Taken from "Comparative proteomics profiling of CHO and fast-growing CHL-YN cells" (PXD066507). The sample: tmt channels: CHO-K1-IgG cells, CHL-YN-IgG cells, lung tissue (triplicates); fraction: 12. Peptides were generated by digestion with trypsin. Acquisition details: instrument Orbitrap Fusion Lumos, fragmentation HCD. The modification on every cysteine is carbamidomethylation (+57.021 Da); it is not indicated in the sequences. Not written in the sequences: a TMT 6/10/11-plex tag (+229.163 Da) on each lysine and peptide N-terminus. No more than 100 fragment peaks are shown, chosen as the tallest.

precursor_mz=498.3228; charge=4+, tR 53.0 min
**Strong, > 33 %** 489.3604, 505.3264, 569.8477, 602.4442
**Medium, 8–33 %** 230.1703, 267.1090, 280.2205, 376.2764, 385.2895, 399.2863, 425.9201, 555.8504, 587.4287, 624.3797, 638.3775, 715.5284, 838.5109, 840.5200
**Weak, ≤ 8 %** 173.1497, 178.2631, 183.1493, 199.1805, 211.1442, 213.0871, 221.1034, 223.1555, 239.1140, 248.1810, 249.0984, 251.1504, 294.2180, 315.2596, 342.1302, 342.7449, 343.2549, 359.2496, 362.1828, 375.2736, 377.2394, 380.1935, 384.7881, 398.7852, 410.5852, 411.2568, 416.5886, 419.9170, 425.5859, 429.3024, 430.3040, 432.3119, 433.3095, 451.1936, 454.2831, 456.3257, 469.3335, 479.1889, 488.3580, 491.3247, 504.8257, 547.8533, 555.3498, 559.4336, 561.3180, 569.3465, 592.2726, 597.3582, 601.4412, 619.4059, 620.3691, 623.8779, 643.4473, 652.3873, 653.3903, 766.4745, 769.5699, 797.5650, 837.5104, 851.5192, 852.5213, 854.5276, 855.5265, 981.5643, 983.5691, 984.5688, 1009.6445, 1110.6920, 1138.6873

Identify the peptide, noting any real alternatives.
KPIPDEHLILK
Match confidence: 0.99

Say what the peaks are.
y1 = 376.2764; y2 = 489.3604; y3 = 602.4442; y4 = 715.5284; y8²⁺ = 597.3582; b1 = 587.4287; b1²⁺ = 294.2180; b2²⁺ = 342.7449; b3 = 797.5650; b3²⁺ = 399.2863; b5 = 1009.6445; b5²⁺ = 505.3264; b6 = 1138.6873; b6²⁺ = 569.8477; b7²⁺ = 638.3775; b7³⁺ = 425.9201; y1-NH3 = 359.2496; a1 = 559.4336; a3 = 769.5699; a6 = 1110.6920; int. PI-CO = 183.1493; int. PI = 211.1442; int. PD = 213.0871; int. HL-CO = 223.1555; int. EH-CO = 239.1140; int. EH-H2O = 249.0984; int. HL = 251.1504; int. EH = 267.1090; int. PDE = 342.1302; int. EHL-H2O = 362.1828; int. EHL = 380.1935; int. PDEH = 479.1889; int. PDEHL = 592.2726; whole tag = 230.1703

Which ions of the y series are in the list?
y1, y2, y3, y4 and y8.

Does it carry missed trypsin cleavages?
Missed cleavages: none.

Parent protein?
Protein transport protein Sec31A (Sec31a, A0A9J7KCA8), residues 1140 to 1150; the same sequence is also encoded elsewhere (other genes: 1).